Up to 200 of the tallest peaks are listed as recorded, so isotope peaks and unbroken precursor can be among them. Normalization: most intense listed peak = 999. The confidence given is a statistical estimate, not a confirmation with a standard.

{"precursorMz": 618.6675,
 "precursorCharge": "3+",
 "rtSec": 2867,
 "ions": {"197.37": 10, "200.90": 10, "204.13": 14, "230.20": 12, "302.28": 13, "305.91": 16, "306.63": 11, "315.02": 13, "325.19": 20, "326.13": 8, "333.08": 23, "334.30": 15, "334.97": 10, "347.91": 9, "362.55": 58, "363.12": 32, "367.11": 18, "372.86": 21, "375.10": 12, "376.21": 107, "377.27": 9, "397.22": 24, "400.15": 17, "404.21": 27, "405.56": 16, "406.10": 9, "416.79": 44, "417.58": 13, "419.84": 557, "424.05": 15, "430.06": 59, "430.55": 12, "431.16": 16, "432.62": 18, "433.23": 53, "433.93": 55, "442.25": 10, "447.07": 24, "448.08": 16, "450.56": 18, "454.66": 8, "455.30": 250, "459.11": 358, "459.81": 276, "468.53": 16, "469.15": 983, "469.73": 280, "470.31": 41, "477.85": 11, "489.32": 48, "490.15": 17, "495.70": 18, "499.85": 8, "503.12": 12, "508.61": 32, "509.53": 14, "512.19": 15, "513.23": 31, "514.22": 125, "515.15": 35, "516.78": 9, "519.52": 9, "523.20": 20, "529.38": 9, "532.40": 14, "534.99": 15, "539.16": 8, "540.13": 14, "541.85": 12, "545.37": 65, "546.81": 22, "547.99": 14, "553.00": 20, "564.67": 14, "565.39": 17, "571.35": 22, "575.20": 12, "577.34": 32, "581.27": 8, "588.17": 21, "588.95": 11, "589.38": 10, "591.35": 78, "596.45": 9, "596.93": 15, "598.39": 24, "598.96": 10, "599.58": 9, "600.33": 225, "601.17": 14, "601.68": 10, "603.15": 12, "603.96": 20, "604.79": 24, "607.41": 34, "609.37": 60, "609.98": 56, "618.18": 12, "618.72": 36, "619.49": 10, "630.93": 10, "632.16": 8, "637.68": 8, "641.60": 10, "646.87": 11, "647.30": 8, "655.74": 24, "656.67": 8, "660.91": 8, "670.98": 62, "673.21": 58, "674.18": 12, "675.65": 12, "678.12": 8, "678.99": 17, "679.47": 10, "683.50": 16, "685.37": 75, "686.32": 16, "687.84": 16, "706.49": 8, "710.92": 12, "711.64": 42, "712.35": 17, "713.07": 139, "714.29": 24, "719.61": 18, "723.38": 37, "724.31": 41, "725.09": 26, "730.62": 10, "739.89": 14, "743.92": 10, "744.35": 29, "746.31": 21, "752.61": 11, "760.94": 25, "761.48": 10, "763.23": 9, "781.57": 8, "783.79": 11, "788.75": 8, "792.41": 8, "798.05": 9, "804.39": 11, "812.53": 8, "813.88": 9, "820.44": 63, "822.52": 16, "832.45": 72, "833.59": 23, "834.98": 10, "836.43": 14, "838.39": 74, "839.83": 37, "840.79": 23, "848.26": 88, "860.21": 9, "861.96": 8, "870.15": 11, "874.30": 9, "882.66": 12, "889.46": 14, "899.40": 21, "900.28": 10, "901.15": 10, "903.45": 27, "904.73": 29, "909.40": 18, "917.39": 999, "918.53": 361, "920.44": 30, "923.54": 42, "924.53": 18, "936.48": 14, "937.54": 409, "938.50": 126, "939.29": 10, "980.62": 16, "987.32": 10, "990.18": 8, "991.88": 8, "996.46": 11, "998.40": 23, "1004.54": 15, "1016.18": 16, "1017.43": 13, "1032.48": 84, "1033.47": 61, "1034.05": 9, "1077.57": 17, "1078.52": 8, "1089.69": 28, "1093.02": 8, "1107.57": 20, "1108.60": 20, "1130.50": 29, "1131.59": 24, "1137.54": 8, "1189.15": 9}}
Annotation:
m/z 917.39: y_8
m/z 469.15: b_6^2
m/z 419.84: b_5^2
m/z 937.54: b_6
m/z 918.53: y_8 M+1
m/z 459.11: y_8^2
m/z 713.07: b_10^2
m/z 938.50: b_6 M+1
m/z 514.22: b_2
m/z 591.35: b_8^2
m/z 838.39: b_5
m/z 545.37: y_5
m/z 670.98: y_12^2
m/z 430.06: y_4
m/z 673.21: y_6
m/z 724.31: b_4
m/z 515.15: b_2 M+1
m/z 744.35: y_13^2
m/z 1130.50: y_10
m/z 1131.59: y_10 M+1
m/z 674.18: y_6 M+1
Assignment: (+229.16)-HFPLNVPFQN(+0.98)GPTR [probable]
Mods: a TMT 6/10/11-plex tag on the N-terminus and deamidation on N10; Formula: C83[13C]4H129N22[15N]O22; Share of listed intensity explained: 51%; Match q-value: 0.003; Source protein: Acyl-coenzyme A dehydrogenase (fadE, Q47146); Position in protein: 328-341

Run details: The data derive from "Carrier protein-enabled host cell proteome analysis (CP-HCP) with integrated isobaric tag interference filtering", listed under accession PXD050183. The sample derives from Escherichia coli. Recorded for this sample: strain: DH5-alpha; material: cell lysate digest; medium: LB broth. The peptides come from proteins digested with trypsin. Spectra from Orbitrap Fusion, fragmentation method CID. Low-resolution MS/MS; allow 0.5 m/z on fragment masses.